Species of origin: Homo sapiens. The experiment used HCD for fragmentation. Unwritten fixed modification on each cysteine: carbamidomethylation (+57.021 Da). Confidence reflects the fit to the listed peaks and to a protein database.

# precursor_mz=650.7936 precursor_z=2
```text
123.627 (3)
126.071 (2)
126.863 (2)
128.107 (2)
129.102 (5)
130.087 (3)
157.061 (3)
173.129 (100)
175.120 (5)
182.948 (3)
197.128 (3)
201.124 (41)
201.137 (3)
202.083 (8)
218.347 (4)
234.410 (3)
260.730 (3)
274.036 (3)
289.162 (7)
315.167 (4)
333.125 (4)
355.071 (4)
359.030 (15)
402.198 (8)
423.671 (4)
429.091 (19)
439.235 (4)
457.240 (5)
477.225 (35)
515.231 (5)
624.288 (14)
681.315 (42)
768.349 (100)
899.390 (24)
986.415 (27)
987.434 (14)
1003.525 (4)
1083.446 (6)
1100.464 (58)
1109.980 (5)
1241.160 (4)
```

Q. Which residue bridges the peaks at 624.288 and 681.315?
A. The gap comes to 57.027. The residue that fits is glycine (G), residue mass 57.021.

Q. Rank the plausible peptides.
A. TVNSMSGFGMNR
Probability correct: 0.99

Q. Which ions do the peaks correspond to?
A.
mz,ion
175.120,y1
289.162,y2
477.225,y4
624.288,y5
681.315,y6
768.349,y7
899.390,y8
986.415,y9
1100.464,y10
201.124,b2
315.167,b3
402.198,b4
1083.446,y10-17
515.231,b5-18
173.129,a2
202.083,internal NS
333.125,internal NSM

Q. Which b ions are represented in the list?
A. b2, b3 and b4.

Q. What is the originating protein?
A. CCR4-NOT transcription complex subunit 2 (CNOT2, Q9NZN8), residues 187 to 198.